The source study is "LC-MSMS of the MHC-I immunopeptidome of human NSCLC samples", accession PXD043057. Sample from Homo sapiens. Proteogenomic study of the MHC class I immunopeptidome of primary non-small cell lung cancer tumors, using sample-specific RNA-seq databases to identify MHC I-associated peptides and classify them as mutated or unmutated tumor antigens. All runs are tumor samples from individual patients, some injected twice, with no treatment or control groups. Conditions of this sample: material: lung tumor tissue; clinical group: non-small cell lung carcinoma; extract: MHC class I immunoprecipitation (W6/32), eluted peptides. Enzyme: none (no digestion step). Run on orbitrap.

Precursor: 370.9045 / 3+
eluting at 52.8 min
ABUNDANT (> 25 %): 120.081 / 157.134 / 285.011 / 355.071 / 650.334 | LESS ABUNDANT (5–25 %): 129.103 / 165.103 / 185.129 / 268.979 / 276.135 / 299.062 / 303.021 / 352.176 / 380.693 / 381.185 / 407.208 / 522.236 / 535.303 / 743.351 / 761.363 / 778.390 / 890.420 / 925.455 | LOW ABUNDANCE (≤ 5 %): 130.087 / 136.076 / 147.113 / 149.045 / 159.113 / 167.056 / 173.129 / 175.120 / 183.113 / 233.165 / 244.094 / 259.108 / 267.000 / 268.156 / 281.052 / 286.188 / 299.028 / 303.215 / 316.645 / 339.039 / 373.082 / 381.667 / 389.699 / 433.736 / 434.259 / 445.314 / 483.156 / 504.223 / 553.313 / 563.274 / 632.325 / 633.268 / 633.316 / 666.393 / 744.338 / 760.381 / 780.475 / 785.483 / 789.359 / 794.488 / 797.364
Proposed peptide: ALRPDLGKLK - high, 90%
Modified residues: none | Calculated monoisotopic mass: 1109.6921 Da | Error: -0.4 ppm | Explained intensity: 16% | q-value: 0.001 | Protein match: tRNA-queuosine alpha-mannosyltransferase (GTDC1, Q4AE62) | Position in protein: 75-84 | Neutral mass: 1109.692 Da | Residues whose order the peaks leave open: A1-L2, R3-D5, G7-L9
Assignments: {"y1-H2O": 129.10, "y1-NH3": 130.09, "y1": 147.11, "a2": 157.13, "b2": 185.13, "b5-H2O²⁺": 268.16, "y4": 445.31, "b5-H2O": 535.30, "b5": 553.31, "b6": 666.39}
Further peaks fit a co-eluting peptide: AIFQDTMRK/3 at m/z 370.53, with y2 303.22, y3 434.26, y5 650.33, y6 778.39, y7 925.46